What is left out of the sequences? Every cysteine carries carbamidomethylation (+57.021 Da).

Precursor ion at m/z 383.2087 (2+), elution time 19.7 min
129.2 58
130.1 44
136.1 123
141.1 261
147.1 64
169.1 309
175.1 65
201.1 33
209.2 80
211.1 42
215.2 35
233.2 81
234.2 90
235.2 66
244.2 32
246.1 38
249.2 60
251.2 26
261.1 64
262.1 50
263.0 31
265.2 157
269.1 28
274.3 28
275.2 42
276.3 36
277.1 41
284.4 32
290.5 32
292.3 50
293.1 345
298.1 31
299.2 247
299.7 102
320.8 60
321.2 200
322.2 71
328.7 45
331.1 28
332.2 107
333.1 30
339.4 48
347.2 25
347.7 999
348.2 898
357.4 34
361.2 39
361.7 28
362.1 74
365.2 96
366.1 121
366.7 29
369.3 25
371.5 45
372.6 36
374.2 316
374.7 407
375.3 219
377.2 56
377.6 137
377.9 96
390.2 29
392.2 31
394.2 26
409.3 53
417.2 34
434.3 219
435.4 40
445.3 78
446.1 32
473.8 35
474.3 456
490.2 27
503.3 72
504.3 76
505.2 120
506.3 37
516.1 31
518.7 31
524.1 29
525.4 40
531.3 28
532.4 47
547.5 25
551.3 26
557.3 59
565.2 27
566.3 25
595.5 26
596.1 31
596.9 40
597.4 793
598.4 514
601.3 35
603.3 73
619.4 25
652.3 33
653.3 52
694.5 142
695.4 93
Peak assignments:
y1: 147.1
y2: 234.2
y3: 321.2
y4: 434.3
y5: 597.4
y5^2: 299.2
y6: 694.5
y6^2: 347.7
b2: 169.1
b3: 332.2
b4: 445.3
b6: 619.4
y1-H2O: 129.2
b6-H2O: 601.3
a2: 141.1
p-H2O^2: 374.2
imm Y: 136.1
y4+i: 435.4
Assignment: APYISSK
Est. probability: 0.99
Modifications: none
Molecular formula: C35H56N8O11
Monoisotopic mass: 764.4069 Da
Precursor mass error: -5.2 ppm
Intensity explained: 38%
Bond coverage: 6 of 6
Taxon: Prymnesium parvum
Order not shown by the fragments: none

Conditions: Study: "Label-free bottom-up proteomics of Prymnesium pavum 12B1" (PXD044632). Source species: Prymnesium parvum. The digesting enzyme was trypsin. Mass spectrometer: Orbitrap Fusion. Fragmentation method: CID. Low-resolution MS/MS; allow 0.5 m/z on fragment masses.